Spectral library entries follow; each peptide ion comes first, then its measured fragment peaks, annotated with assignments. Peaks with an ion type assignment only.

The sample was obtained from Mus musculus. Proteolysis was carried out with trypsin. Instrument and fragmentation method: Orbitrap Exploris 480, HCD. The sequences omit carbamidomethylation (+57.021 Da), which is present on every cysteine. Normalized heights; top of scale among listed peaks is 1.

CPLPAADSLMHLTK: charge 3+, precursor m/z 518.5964
mz:110.0712 int:0.925 immonium H, mz:129.1021 int:0.762 y1-H2O+, mz:130.0861 int:0.378 y1-NH3+, mz:133.0428 int:0.434 a1+, mz:147.1127 int:0.772 y1+, mz:230.0949 int:0.089 a2+, mz:240.1339 int:0.223 internal PAA, mz:248.1603 int:0.260 y2+
mz:249.6570 int:0.085 y4++, mz:258.0876 int:0.185 b2+, mz:353.1641 int:0.094 b3-H2O+, mz:361.2456 int:0.202 y3+, mz:371.1740 int:1.000 b3+, mz:382.1913 int:0.255 internal LMH, mz:468.2321 int:0.151 b4+, mz:469.2272 int:0.127 internal SLMH
mz:498.3054 int:0.344 y4+, mz:539.2656 int:0.291 b5+, mz:582.3109 int:0.150 a6+, mz:583.3122 int:0.158 y11-H2O++, mz:592.3126 int:0.332 y11++, mz:610.3090 int:0.128 b6+, mz:629.3469 int:0.327 y5+, mz:725.3237 int:0.108 b7+
mz:742.4294 int:0.110 y6+, mz:829.4617 int:0.174 y7+, mz:944.4880 int:0.191 y8+, mz:1015.5241 int:0.259 y9+, mz:1086.5668 int:0.220 y10+
Confidence: 0.99

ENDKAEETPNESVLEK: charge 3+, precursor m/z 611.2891
mz:129.1020 int:0.718 y1-H2O+, mz:130.0862 int:0.284 y1-NH3+, mz:147.1127 int:0.496 y1+, mz:173.0919 int:0.118 internal AE-CO, mz:184.1085 int:0.084 internal PN-CO, mz:201.0871 int:0.338 internal AE, mz:212.1025 int:0.367 internal PN, mz:213.0849 int:0.082 internal ET-H2O
mz:226.0820 int:0.159 b2-H2O+, mz:231.0972 int:0.080 internal ET, mz:243.1335 int:0.073 internal LE, mz:244.0930 int:0.120 b2+, mz:244.1296 int:0.098 internal DK, mz:258.1438 int:0.271 y2-H2O+, mz:276.1547 int:0.299 y2+, mz:341.1071 int:0.075 b3-H2O+
mz:389.2394 int:0.434 y3+, mz:428.1774 int:0.166 internal PNES, mz:449.7299 int:0.271 y8-NH3++, mz:458.2424 int:0.982 y8++, mz:469.2034 int:0.098 b4-H2O+, mz:488.3077 int:0.184 y4+, mz:527.2469 int:0.165 internal PNESV, mz:540.2406 int:0.387 b5-H2O+
mz:558.2513 int:0.148 b5+, mz:575.3393 int:0.475 y5+, mz:640.3334 int:0.104 internal PNESVL, mz:669.2816 int:0.402 b6-H2O+, mz:704.3827 int:0.433 y6+, mz:770.3370 int:0.141 b14-NH3++, mz:798.3261 int:0.277 b7-H2O+, mz:801.3962 int:0.180 y7-NH3+
mz:816.3357 int:0.227 b7+, mz:818.4252 int:0.784 y7+, mz:898.4534 int:0.140 y8-NH3+, mz:899.3720 int:0.203 b8-H2O+, mz:915.4764 int:1.000 y8+
Confidence: 0.99

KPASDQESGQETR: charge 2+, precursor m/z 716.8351
mz:169.0981 int:0.216 internal PA, mz:226.1532 int:0.222 b2+, mz:276.1679 int:0.279 y2+, mz:279.1796 int:0.241 b3-H2O+, mz:499.2501 int:0.204 b5+, mz:652.7899 int:0.880 y12++, mz:677.3182 int:0.335 y6+, mz:707.8310 int:0.621 p-H2O++
mz:708.3262 int:0.703 p-NH3++, mz:934.4169 int:0.472 y8+, mz:1049.4521 int:0.284 y9+, mz:1136.4775 int:0.680 y10+, mz:1207.5199 int:0.688 y11+, mz:1304.5630 int:1.000 y12+
Confidence: 0.99